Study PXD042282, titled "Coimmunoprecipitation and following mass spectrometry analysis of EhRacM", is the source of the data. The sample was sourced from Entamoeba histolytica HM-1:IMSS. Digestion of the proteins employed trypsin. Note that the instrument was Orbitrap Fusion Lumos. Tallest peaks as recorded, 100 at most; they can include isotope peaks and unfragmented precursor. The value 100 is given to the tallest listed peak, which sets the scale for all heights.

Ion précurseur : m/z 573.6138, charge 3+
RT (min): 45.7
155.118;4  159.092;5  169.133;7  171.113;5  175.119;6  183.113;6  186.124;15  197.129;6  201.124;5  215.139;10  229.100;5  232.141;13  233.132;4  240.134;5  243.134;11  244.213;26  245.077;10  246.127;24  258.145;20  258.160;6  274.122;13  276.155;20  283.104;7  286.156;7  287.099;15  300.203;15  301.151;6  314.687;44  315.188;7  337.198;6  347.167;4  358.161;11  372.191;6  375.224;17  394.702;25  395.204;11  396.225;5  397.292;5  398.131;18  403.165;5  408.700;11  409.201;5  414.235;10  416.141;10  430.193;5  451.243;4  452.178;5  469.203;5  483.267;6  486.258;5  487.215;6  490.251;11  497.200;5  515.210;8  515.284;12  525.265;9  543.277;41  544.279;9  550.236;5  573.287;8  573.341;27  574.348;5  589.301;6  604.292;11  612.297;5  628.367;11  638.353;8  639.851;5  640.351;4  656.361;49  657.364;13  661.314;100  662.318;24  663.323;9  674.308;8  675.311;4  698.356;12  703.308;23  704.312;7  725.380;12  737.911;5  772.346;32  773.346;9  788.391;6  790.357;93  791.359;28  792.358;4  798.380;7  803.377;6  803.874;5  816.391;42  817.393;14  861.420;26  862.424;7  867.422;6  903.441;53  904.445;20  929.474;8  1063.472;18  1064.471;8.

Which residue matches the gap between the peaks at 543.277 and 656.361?
The gap is 113.084, which matches leucine or isoleucine (L/I), residue mass 113.084.

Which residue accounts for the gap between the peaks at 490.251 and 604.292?
The residue mass of asparagine (N) is 114.043, which matches the gap of 114.041.

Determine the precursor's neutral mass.
1717.820 Da, calculated as (m/z − 1.00728) × 3.

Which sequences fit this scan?
LGKDEIC[+57.0215]LEGNDVEK (confidence 99%)

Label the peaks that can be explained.
b2 at 171.113, GK internal at 186.124, EI-CO internal at 215.139, EI internal at 243.134, DE internal at 245.077, IC[+57.0215]-CO internal at 246.127, y2-H2O at 258.145, IC[+57.0215] internal at 274.122, y2 at 276.155, GND internal at 287.099, GKD internal at 301.151, DEI internal at 358.161, y3 at 375.224, b4-H2O at 396.225, EIC[+57.0215] internal at 403.165, b7++ at 408.700, b7++ isotope at 409.201, b4 at 414.235, EGND internal at 416.141, GKDE internal at 430.193, KDEI internal at 486.258, y4 at 490.251, a5 at 515.284, b5-H2O at 525.265, b5 at 543.277, b5 isotope at 544.279, y5 at 604.292, a6 at 628.367, b6-H2O at 638.353, b6 at 656.361, b6 isotope at 657.364, y6 at 661.314, y6 isotope at 662.318, y6 2nd isotope at 663.323, y7-H2O at 772.346, y7-H2O isotope at 773.346, a7 at 788.391, y7 at 790.357, y7 isotope at 791.359, y7 2nd isotope at 792.358, b7-H2O at 798.380, y14++ at 803.377, y14++ isotope at 803.874, b7 at 816.391, b7 isotope at 817.393, y8 at 903.441, y8 isotope at 904.445, b8 at 929.474, y9 at 1063.472, y9 isotope at 1064.471

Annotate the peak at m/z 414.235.
m/z 414.235, ion b4, the first 4 residues (LGKD), charge 1+.

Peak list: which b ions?
b2, b4, b5, b6, b7 and b8.

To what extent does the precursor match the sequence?
The deviation from the calculated m/z of 573.6137 is +0.2 ppm.

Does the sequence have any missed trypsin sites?
The sequence shows 1: after K3.